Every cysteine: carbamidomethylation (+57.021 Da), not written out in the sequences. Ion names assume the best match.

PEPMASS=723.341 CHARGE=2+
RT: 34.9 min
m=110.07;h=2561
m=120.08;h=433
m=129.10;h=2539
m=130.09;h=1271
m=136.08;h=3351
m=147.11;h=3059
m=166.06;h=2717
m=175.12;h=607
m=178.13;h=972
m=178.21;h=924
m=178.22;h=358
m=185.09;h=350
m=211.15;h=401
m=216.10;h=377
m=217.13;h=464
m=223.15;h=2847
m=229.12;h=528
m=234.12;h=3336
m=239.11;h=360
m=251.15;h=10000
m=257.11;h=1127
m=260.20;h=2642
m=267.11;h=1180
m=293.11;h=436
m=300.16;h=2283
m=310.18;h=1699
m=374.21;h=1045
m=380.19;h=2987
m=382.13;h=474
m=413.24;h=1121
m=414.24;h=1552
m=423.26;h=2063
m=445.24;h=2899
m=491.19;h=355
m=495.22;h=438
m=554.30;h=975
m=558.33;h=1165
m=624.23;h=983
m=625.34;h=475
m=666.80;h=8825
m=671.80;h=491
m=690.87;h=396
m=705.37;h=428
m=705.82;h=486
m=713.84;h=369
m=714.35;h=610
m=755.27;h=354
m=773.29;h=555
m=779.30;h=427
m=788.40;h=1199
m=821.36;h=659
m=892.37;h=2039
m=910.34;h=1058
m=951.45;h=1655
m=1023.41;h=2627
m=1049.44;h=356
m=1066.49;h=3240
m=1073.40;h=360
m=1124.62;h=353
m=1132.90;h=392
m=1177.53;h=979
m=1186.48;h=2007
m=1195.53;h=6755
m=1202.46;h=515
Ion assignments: 110.07 immonium H; 129.10 y1-H2O; 130.09 y1-NH3; 136.08 immonium Y; 147.11 y1; 223.15 a2; 239.11 int(HE-CO); 251.15 b2; 260.20 y2; 267.11 int(HE); 380.19 b3; 382.13 int(HEN[Deamidated]); 423.26 y3; 495.22 b4; 554.30 y4; 625.34 y5; 666.80 y10(2+); 788.40 y6; 892.37 b7; 951.45 y7; 1023.41 b8; 1066.49 y8; 1177.53 y9-H2O; 1186.48 b9; 1195.53 y9
Interpretation: LHEN[Deamidated]YYAMYLK
Estimated confidence: very high
Next best: -
Calculated monoisotopic mass: 1444.6697 Da

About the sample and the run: Which instrument and fragmentation? Orbitrap Fusion ETD and HCD. The peptides are synthetic standards.